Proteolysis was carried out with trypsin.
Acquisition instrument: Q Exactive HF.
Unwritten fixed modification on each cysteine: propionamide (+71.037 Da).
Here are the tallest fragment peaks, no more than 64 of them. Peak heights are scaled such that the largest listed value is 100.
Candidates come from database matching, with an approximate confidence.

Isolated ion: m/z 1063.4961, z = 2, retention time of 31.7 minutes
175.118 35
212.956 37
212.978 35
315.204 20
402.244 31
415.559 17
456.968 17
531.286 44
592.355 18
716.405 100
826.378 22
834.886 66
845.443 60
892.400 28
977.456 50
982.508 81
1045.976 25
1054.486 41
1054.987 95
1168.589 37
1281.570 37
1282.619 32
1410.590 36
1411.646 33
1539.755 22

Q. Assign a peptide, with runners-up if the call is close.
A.
  TAGIDEQENWHEGKENIR	very high, 99%

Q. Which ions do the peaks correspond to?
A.
- y1, 175.118
- y3, 402.244
- y4, 531.286
- y6, 716.405
- y7, 845.443
- y8, 982.508
- y9, 1168.589
- y10, 1282.619
- y11, 1411.646
- y13^2, 834.886
- y14^2, 892.400
- y16^2, 977.456
- b12, 1410.590
- y13-NH3^2, 826.378
- p-H2O^2, 1054.486
- p-NH3^2, 1054.987

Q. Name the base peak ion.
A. The ion y6 gives the peak at m/z 716.405; it corresponds to the last 6 residues (GKENIR), charge 1+.

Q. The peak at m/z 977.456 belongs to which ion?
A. m/z 977.456 is labelled y16^2, which refers to the last 16 residues (GIDEQENWHEGKENIR), charge 2+.